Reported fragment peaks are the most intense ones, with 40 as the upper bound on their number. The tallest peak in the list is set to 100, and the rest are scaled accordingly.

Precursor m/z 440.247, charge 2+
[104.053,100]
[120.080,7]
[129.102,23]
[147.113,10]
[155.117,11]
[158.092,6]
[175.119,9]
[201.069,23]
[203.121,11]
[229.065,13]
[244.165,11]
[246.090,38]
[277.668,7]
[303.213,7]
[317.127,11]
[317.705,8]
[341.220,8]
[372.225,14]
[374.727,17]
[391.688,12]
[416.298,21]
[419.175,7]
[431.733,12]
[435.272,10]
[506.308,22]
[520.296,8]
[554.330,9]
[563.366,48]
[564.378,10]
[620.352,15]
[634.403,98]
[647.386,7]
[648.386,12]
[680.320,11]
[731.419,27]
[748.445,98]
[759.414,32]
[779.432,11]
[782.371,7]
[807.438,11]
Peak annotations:
- 147.113: y1 +K
- 303.213: y2 +R
- 416.298: y3 +I
- 563.366: y4 +F
- 634.403: y5 +A
- 317.705: y5^2+
- 748.445: y6 +N
- 374.727: y6^2+
- 246.090: b2 +MN
- 317.127: b3 +A
- 129.102: y1-H2O
- 731.419: y6-NH3
- 229.065: b2-NH3
- 431.733: p-NH3^2+
- 104.053: imm M
- 120.080: imm F
Likeliest peptide: MNAFIRK
P(correct): 99%
Mods: none
Calculated mass: 878.4796 Da
Backbone bonds with an ion: 6 of 6
Taxon: Akkermansia muciniphila
Order taken from the database: none

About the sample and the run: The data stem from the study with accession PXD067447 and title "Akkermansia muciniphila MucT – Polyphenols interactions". Sampled organism(s): Akkermansia muciniphila ATCC BAA-835. Recorded for this sample: strain: MucT (ATCC BAA-835); material: cells; medium: basal medium; treatment: vehicle control; time: 21 h. Proteins were proteolysed with trypsin. Acquisition: HCD on Orbitrap Exploris 480.